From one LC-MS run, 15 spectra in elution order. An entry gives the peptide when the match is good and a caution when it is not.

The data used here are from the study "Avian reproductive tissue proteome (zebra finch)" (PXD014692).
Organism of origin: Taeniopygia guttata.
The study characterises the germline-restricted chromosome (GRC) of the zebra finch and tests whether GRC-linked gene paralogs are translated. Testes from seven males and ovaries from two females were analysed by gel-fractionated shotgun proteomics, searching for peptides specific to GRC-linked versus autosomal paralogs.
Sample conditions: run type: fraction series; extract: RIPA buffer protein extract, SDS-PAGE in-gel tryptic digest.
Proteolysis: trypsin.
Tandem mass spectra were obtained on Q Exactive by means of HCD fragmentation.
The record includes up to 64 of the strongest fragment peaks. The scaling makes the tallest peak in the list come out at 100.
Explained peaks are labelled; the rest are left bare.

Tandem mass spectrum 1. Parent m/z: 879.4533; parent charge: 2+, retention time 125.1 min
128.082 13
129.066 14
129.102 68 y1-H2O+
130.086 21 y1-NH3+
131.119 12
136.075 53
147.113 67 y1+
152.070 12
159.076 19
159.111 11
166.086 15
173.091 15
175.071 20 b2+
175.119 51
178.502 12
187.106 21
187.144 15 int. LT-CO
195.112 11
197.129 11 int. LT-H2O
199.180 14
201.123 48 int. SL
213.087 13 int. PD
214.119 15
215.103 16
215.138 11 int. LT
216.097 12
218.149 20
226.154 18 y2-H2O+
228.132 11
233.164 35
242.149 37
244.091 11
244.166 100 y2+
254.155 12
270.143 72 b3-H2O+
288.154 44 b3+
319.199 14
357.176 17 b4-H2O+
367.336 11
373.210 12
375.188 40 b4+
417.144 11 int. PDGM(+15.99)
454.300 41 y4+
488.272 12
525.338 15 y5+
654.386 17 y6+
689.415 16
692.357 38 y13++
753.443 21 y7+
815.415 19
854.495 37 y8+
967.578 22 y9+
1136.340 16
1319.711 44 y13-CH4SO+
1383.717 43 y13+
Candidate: SSLSPDGM(+15.99)LTVEAPLPK, probability 95%
Formula: C76H128N18O27S; Precursor error: +0.2 ppm

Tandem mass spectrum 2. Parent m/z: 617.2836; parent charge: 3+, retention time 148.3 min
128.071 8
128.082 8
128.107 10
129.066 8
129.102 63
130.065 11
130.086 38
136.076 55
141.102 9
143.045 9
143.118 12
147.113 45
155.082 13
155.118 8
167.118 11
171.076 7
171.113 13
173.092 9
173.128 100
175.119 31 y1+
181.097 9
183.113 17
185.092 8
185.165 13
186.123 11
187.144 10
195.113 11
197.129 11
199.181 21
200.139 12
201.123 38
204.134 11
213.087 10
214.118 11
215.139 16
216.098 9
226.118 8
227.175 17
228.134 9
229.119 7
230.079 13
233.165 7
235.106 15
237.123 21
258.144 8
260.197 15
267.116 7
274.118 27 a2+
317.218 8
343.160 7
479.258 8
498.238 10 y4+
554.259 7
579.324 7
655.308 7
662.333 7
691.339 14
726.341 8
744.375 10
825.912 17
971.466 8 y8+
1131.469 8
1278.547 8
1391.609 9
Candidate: DWESGGVFTC(+57.02)LVGHER isolated at M+1, probability 40%; alternatively ASVWDESEDGVGEEVLK isolated at M+1, probability 15%
Another sequence also explains some of the peaks.

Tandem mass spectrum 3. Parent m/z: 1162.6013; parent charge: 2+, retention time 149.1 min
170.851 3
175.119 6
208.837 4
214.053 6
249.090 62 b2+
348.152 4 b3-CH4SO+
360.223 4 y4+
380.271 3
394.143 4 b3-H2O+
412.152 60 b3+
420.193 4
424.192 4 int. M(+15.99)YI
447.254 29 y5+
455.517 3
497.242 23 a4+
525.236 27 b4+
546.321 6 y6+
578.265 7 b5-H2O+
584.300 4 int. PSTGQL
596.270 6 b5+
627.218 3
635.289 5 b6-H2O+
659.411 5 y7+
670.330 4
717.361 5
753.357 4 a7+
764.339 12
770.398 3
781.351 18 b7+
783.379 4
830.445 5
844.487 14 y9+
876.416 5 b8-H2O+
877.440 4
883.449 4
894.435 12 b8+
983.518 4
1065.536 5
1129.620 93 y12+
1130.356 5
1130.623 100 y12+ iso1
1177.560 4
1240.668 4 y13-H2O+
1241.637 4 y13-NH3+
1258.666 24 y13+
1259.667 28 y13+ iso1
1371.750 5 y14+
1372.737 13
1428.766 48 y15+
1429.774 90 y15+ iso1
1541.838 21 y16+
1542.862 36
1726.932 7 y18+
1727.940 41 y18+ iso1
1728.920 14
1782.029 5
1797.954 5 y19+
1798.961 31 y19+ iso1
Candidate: TM(+15.99)YIAGQIGLEPSTGQLVSGGVK isolated at M+2, probability 99%
Formula: C101H168N26O34S

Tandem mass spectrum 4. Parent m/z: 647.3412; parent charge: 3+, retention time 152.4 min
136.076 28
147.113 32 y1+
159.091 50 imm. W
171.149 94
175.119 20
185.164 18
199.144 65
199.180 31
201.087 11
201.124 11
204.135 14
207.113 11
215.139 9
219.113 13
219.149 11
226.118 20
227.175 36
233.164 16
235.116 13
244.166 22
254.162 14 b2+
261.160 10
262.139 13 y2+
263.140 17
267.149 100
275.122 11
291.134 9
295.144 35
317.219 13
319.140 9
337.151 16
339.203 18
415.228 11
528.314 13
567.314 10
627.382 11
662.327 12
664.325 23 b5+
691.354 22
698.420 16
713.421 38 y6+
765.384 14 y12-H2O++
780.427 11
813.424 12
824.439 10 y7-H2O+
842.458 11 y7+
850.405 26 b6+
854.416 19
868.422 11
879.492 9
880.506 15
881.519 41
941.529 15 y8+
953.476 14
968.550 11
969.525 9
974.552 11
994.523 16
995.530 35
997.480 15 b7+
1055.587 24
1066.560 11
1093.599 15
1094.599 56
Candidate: RPHSWWFVEPQLIDK isolated at M+2, probability 99%
Formula: C93H132N24O22

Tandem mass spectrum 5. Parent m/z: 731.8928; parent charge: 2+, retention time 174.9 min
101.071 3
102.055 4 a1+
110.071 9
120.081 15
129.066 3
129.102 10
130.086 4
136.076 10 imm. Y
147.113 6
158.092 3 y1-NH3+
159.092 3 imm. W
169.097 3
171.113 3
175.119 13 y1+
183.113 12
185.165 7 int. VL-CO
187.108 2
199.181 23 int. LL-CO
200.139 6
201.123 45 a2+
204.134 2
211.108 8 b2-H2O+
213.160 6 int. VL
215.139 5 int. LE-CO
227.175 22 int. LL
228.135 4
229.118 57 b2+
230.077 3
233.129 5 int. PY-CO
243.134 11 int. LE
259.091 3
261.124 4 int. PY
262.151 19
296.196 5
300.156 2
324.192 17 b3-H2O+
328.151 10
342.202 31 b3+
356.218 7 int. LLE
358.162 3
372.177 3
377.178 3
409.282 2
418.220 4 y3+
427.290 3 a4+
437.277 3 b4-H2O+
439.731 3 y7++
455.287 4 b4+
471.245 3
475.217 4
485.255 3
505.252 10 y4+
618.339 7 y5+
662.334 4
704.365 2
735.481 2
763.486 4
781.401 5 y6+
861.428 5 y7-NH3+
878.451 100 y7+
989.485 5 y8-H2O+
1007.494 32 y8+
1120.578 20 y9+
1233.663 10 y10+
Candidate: EVLLEPYLSGWR isolated at M+1, probability 99%
Formula: C69H104N16O19

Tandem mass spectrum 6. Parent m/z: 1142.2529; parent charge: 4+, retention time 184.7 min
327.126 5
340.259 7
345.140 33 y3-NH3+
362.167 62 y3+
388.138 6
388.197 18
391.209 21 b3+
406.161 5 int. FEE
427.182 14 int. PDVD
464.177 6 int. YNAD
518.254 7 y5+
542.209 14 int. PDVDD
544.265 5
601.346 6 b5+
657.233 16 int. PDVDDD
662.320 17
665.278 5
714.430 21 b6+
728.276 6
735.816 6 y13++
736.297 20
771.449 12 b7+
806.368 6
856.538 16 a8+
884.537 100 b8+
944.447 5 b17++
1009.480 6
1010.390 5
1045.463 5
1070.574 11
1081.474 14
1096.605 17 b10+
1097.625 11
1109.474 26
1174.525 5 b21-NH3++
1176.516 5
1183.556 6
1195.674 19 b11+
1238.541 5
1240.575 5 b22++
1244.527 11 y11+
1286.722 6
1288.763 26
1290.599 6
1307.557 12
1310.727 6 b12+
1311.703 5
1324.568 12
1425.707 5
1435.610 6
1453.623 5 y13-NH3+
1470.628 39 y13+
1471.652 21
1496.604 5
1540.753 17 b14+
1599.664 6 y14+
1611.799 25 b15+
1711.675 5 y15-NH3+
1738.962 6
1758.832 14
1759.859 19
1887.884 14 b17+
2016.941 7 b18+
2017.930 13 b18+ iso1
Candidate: SFRPLLGLPDVDDDAFEEYNADVEEEEPEADHQQM(+15.99)GVSQQ isolated at M+1, probability 70%; alternatively SFRPLLGLPDVDDDAFEEYN(+0.98)ADVEEEEPEADHQQM(+15.99)GVSQQ, probability 15%
Either deamidation, or the instrument picked a heavier isotope.

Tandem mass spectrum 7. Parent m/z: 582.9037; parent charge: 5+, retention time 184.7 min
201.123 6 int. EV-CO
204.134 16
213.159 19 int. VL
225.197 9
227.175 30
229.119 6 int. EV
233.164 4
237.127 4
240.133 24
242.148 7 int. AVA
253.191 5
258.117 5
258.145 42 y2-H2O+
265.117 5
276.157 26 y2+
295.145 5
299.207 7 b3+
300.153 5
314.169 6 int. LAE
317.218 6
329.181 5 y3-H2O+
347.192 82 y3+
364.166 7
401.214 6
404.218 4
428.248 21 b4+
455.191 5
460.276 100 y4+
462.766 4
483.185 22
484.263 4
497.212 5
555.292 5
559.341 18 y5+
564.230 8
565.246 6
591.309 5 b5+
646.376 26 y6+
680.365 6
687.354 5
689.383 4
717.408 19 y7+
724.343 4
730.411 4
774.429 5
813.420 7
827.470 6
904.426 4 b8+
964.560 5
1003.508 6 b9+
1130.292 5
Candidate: LGKEYSPEVHSAVDKFM(+15.99)SAVASVLAEK isolated at M+2, probability 85%
Formula: C129H206N32O42S

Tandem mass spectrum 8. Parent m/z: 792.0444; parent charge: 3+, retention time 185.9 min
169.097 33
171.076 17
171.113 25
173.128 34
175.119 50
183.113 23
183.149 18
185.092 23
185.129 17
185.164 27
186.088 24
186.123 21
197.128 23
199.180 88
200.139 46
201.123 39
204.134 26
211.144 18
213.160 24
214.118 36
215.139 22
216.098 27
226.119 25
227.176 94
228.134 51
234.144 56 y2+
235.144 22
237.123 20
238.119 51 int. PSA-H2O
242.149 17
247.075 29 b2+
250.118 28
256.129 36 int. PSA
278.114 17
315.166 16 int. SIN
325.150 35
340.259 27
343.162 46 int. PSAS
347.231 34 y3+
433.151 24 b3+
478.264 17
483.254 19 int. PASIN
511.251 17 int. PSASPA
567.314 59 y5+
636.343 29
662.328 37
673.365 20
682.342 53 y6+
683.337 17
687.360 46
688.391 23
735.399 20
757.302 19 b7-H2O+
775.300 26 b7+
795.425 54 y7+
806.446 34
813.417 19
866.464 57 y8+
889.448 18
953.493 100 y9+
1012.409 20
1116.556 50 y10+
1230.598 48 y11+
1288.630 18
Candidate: MDWPSASPASINYSALDGYLSK isolated at M+1, probability 99%
Formula: C106H157N25O35S

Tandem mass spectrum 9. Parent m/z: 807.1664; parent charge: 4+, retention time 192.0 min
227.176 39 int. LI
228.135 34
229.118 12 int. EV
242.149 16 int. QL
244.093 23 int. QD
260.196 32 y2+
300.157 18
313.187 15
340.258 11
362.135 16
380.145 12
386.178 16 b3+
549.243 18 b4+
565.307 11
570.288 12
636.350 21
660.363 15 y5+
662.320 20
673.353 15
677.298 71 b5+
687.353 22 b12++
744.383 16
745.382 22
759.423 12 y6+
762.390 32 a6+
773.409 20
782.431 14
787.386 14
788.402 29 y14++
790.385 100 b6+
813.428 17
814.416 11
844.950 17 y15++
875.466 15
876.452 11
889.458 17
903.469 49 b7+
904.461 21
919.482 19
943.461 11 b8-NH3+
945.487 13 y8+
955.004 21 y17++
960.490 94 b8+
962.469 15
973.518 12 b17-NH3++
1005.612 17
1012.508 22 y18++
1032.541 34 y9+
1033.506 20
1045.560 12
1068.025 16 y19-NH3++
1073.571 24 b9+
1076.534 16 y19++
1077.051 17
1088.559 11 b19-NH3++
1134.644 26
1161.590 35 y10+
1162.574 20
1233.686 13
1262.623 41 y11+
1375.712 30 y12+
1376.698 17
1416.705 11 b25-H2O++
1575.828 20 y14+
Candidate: RNDYQLIGIQDGYLSLLTESGEVREDLK isolated at M+1, probability 98%
Formula: C140H226N38O49

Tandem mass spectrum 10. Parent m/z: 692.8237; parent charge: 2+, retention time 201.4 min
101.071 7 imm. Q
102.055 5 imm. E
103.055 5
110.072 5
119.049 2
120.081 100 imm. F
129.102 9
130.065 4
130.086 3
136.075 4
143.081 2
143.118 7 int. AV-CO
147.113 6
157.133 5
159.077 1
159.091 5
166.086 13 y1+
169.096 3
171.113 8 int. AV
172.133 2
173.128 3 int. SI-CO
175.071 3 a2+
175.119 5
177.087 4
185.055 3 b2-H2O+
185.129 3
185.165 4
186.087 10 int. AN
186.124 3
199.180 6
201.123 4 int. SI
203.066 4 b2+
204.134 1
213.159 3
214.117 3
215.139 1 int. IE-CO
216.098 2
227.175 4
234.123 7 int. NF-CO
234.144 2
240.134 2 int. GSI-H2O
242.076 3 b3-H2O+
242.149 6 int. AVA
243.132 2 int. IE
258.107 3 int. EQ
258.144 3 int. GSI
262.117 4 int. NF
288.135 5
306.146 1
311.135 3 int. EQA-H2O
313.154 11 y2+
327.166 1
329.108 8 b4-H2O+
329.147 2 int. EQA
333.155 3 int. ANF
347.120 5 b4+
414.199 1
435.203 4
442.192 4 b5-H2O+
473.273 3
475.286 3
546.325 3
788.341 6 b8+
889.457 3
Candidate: DSGSIEQAVANFF, probability 80%

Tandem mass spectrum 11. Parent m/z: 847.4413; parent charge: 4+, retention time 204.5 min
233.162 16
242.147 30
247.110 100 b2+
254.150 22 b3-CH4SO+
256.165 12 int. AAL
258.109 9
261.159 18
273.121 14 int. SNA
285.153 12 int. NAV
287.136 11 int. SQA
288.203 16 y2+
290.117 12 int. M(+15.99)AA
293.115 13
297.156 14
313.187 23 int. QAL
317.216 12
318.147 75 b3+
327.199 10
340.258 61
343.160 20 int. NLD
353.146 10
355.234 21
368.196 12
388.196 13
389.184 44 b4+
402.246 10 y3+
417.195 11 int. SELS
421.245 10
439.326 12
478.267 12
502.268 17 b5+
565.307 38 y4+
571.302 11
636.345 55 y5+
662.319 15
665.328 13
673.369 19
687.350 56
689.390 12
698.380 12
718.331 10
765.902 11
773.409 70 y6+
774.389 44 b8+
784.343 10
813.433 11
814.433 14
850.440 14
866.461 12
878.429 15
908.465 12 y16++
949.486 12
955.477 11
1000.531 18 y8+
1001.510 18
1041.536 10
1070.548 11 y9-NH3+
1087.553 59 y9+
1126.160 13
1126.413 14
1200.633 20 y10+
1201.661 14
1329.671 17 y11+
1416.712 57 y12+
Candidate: VM(+15.99)AALSNAVKNLDNLSQALSELSNLHAYNLR isolated at M+1, probability 30%; alternatively VM(+15.99)AALSNAVKN(+0.98)LDNLSQALSELSNLHAYNLR, probability 30%; alternatively VM(+15.99)AALSNAVKNLDN(+0.98)LSQALSELSNLHAYNLR, probability 30%; alternatively VM(+15.99)AALSN(+0.98)AVKNLDNLSQALSELSNLHAYNLR, probability 10%
Either deamidation, or the instrument picked a heavier isotope.

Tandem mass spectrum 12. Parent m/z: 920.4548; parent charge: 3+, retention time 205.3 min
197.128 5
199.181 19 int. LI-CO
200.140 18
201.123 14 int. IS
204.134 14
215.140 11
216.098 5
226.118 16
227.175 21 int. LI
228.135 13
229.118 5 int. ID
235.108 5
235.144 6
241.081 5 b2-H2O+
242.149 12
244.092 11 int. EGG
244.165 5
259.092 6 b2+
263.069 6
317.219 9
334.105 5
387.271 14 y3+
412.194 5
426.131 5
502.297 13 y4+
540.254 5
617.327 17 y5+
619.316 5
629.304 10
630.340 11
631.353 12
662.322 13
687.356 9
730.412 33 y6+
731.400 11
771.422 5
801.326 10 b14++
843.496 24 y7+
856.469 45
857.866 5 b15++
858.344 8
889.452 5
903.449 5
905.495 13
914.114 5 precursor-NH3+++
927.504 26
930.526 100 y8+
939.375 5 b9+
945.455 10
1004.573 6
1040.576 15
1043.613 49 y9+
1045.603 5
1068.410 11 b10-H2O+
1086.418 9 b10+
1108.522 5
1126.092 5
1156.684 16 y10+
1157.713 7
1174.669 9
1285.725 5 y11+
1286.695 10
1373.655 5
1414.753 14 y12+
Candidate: EEGGEHTQAM(+15.99)KEEELISLIDDVLR isolated at M+2, probability 98%
Formula: C115H189N31O45S

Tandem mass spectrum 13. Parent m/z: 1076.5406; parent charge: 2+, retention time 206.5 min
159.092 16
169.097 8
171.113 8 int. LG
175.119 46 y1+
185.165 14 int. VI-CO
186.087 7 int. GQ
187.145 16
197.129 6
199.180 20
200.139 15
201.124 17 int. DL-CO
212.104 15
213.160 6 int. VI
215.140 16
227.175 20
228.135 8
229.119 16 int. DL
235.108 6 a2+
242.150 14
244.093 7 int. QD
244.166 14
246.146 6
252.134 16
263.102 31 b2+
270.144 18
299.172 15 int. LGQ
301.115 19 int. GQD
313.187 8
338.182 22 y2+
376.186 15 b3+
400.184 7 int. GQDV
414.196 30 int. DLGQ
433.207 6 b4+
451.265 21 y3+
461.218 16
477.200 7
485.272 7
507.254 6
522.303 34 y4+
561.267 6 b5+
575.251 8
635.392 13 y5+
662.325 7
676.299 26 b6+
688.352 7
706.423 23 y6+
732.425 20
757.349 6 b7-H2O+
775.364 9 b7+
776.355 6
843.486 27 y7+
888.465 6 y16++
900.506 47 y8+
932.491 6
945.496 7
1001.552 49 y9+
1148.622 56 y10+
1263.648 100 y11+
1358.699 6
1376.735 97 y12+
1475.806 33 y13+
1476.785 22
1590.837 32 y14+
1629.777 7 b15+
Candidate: FDLGQDVIDFTGHALALYR isolated at M+1, probability 90%
Formula: C99H147N25O29

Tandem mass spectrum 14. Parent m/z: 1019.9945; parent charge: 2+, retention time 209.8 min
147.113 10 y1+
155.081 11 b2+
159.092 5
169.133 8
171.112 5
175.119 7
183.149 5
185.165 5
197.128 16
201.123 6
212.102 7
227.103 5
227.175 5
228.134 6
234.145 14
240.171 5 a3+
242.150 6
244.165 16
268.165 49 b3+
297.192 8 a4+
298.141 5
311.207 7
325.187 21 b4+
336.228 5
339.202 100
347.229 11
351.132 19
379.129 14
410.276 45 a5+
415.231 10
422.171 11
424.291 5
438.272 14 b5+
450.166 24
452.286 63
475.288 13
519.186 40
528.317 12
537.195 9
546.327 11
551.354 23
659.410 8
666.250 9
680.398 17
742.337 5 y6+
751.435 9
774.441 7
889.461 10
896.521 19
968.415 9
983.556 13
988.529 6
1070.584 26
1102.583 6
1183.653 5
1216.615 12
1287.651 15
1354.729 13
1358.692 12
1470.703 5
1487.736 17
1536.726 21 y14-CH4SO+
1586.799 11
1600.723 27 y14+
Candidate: GPLGIPEAAFVEDVDSFM(+15.99)K isolated at M+1, probability 50%

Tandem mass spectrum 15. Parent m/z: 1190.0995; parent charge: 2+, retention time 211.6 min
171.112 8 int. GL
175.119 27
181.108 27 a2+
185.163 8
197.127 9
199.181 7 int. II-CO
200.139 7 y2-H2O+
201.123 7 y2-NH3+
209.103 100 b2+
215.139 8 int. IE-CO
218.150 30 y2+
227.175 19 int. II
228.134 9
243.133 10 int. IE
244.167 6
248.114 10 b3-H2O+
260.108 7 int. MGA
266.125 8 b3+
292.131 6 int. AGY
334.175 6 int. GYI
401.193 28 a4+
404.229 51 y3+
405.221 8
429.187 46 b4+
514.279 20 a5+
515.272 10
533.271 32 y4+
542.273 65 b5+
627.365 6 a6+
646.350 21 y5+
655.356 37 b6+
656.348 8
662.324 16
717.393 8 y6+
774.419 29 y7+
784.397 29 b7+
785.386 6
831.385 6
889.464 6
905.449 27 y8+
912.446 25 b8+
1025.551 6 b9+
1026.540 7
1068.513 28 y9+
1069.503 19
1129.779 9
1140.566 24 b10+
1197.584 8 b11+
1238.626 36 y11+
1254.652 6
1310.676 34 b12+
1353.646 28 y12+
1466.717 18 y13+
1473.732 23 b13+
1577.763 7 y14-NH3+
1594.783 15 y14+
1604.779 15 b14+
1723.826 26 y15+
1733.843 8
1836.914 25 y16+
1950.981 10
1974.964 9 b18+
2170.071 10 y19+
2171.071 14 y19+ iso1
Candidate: HAGYIIEQLDGLYMGALEWAK isolated at M+1, probability 99%
Formula: C110H164N26O31S